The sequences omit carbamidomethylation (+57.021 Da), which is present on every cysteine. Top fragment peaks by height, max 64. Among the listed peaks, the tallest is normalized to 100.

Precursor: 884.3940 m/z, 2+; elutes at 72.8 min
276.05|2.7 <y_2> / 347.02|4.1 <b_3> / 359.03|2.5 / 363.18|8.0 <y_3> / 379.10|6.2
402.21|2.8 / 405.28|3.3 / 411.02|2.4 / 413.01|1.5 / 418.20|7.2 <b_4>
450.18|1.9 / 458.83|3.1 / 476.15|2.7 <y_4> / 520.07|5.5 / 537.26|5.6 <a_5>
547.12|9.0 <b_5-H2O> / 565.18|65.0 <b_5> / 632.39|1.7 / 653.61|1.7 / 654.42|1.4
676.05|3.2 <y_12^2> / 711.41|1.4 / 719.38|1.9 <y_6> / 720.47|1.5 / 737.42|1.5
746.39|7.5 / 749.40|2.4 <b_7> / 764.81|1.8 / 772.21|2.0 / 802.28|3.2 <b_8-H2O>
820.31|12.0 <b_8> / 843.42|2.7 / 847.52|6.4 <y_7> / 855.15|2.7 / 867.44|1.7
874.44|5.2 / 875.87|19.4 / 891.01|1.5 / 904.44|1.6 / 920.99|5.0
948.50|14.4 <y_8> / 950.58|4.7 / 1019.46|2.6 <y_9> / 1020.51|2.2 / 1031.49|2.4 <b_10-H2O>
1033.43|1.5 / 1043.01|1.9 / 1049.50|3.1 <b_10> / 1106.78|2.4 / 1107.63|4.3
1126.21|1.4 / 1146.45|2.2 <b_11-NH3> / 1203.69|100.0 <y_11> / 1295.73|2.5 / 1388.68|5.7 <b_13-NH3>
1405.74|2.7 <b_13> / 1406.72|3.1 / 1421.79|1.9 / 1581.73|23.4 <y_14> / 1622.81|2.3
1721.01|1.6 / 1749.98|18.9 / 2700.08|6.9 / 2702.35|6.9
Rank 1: ADCAFPSATQNEISEK
Reliability: firm
Modifications: only the fixed ones | Matched intensity: 66% | Bond coverage: 11 of 15 | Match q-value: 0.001 | Protein: Glutamate dehydrogenase (gdhA, A0A975BRN9) | Location: 316-331 | Species: Desulfonema magnum

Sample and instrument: Origin (species): Desulfonema magnum str. Montpellier. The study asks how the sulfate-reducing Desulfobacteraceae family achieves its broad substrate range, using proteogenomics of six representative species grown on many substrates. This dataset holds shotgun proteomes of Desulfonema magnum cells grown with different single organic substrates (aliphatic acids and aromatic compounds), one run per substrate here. Conditions of this sample: material: cells; medium: phenylacetate; extract: whole-cell lysate, in-solution tryptic digest (shotgun). Proteins were digested with trypsin. Spectrometer: Bruker Daltonics amaZon series. Fragments were measured at unit resolution, so match them within 0.5 m/z.